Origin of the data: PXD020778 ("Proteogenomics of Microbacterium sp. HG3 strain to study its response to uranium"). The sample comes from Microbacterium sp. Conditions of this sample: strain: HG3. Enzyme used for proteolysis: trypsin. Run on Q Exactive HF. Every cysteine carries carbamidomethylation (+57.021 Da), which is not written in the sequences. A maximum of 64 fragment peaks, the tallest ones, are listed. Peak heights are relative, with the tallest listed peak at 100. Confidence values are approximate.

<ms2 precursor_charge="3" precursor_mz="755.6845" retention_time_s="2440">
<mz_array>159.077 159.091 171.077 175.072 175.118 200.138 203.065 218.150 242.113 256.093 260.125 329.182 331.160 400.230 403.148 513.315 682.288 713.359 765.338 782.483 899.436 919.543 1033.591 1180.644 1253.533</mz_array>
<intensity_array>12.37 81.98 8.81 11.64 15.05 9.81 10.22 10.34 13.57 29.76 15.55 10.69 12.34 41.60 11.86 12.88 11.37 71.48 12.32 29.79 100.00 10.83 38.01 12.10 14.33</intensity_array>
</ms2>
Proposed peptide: DSAEKAYSTDANIWGATHEAK (prob. 90%)
PTMs: none | Monoisotopic mass: 2264.0346 Da | Error: -1.3 ppm | Explained intensity: 64% | Backbone bonds with an ion: 7 of 20 | Order taken from the database: D1-S2, A3-E4, K5-Y7, S8-N12, G15-E19, A20-K21
Marked peaks: 218.150 [y(2) +AK] | 713.359 [y(7)] | 899.436 [y(8) +W] | 203.065 [b(2) +DS] | 403.148 [b(4) +AE] | 765.338 [b(7) +KAY] | 1253.533 [b(12)] | 200.138 [y(2)-H2O] | 329.182 [y(3)-H2O] | 256.093 [b(3)-H2O] | 175.072 [a(2)] | 159.077 [internal-SA] | 159.091 [imm W]
Looks chimeric with: STAAFGGHGVILPQR/2 at m/z 755.91, with 175.118 [y(1)] | 260.125 [b(3)] | 331.160 [b(4)] | 400.230 [y(3)] | 513.315 [y(4)] | 782.483 [y(7)] | 919.543 [y(8)] | 1033.591 [y(10)]